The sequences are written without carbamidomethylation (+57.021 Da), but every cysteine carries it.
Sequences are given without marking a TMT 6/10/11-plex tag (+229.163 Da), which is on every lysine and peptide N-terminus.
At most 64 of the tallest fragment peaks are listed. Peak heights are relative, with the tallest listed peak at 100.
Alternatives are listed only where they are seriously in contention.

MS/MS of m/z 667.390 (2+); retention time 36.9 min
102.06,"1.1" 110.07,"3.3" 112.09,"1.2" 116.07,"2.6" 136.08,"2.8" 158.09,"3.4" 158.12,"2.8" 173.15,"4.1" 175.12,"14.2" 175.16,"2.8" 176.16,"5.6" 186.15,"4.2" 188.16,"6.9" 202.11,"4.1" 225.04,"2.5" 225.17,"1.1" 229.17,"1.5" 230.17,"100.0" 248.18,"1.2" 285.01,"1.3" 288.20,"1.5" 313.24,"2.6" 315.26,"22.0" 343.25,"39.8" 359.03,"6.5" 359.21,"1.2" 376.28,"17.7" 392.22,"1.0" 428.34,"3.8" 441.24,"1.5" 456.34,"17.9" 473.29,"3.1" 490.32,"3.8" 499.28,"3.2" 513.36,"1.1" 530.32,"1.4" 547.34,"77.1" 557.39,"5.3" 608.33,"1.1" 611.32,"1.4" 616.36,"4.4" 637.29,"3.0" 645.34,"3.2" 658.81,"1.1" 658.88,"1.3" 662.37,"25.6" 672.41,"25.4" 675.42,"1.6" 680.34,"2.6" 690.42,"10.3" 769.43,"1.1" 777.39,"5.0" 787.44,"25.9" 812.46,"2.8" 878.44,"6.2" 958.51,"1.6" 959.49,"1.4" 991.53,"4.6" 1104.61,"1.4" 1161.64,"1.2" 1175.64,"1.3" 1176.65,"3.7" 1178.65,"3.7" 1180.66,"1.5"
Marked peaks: 230.17 -> whole tag, 315.26 -> a1, 343.25 -> b1, 376.28 -> y1, 428.34 -> a2, 456.34 -> b2, 473.29 -> y2-NH3, 490.32 -> y2, 530.32 -> y3-NH3, 547.34 -> y3, 557.39 -> b3, 645.34 -> y4-NH3, 658.88 -> precursor-NH3^2, 662.37 -> y4, 672.41 -> b4, 769.43 -> b5-H2O, 777.39 -> y5, 787.44 -> b5, 878.44 -> y6, 958.51 -> b7, 991.53 -> y7
Leading candidate: LLTDDGNK, 0.99
Elemental formula: C52[13C]8H102N12[15N]2O19
Theoretical neutral mass: 1332.7655 Da
Bond coverage: 7 of 7
Protein: 26S proteasome non-ATPase regulatory subunit 2 (Psmd2, Q8VDM4)
Protein's organism: Mus musculus
Order taken from the database: none

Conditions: The biological material was derived from Mus musculus. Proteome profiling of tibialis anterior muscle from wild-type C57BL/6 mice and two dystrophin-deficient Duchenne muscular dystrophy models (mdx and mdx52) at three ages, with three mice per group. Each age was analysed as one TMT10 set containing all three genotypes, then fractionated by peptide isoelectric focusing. The sample: strain: C57BL/6 background; material: tibialis anterior muscle; health: mixed: healthy and Duchenne muscular dystrophy models; time: 80 weeks of age; multiplexed genotypes: wild type, mdx, mdx52 (3 mice each); fraction: IEF fraction 16. Proteolytic enzyme: trypsin. The instrument in this experiment was Q Exactive; ions were fragmented by HCD.